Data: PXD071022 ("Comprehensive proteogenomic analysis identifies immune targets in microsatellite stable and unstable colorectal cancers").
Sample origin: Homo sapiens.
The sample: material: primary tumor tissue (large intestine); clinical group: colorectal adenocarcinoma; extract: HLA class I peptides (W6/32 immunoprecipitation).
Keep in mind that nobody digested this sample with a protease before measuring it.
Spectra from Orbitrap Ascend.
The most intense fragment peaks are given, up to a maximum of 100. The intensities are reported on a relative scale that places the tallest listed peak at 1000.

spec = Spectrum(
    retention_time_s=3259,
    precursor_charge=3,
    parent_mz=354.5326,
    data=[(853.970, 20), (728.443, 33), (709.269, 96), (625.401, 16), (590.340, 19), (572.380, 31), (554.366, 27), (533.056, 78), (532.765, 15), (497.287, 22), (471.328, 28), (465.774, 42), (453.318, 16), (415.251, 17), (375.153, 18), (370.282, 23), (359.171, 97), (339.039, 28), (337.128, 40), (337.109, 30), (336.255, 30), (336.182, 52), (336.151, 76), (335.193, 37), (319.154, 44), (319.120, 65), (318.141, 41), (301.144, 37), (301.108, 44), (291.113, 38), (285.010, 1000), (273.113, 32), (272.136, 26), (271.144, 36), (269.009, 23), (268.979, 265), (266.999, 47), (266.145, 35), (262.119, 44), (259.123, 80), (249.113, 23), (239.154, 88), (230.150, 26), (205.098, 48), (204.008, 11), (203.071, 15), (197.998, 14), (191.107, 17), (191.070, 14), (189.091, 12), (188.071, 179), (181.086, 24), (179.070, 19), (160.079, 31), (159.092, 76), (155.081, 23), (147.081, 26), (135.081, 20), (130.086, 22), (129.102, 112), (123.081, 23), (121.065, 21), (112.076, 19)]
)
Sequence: MTTKKIPGW - good, 90%
Elemental formula: C49H80N12O12S | Theoretical neutral mass: 1060.5739 Da | Error: +1.9 ppm | Share of listed intensity explained: 10% | Bond coverage: 6 of 8 | Source protein: Krueppel-like factor 11 (KLF11, O14901) | Residues: 477-485 | Protein's organism: Homo sapiens | Residues the ladder does not order: K4-I6
Ion assignments:
  159.092 immonium W
  205.098 y1
  262.119 y2
  359.171 y3
  415.251 y7²⁺
  465.774 y8²⁺
  728.443 y6